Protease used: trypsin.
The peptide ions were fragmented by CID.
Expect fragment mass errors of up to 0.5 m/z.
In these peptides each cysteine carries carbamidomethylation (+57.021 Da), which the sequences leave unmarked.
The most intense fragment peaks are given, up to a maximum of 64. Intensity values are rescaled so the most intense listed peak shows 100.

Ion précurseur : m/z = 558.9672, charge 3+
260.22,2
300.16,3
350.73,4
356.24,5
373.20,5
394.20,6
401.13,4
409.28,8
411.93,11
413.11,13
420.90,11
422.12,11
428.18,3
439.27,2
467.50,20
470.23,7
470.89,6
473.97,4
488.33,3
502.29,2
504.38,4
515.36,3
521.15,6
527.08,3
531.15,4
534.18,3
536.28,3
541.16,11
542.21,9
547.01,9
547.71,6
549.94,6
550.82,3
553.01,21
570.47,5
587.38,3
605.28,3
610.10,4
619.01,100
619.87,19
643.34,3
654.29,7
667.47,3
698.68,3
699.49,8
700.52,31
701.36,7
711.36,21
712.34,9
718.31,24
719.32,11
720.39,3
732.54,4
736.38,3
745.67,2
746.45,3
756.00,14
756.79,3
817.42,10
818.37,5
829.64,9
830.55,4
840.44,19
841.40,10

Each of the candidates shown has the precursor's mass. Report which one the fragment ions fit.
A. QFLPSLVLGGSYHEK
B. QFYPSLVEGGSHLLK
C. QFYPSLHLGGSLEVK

Candidate B. Count the b and y ions that match: 3 for A, 15 for B and 10 for C.

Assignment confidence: 99%
Labelled peaks: y12^2 = 619.01, y13^2 = 700.52, b6-18 = 718.31, y7 = 711.36, precursor-18^3 = 553.01, y13^3 = 467.50, y8 = 840.44, b14-18^2 = 756.00, y12^3 = 413.11, b3-17 = 422.12, b6-18 M+1 = 719.32, y8^2 = 420.90, y8-18^2 = 411.93, b7-18 = 817.42, y8 M+1 = 841.40, y7 M+1 = 712.34, b7-18^2 = 409.28, y6 = 654.29, y11^2 = 570.47, b7-18 M+1 = 818.37, y3 = 373.20, b5-18 = 605.28, b4 = 536.28, b6 = 736.38, y2 = 260.22, b3 = 439.27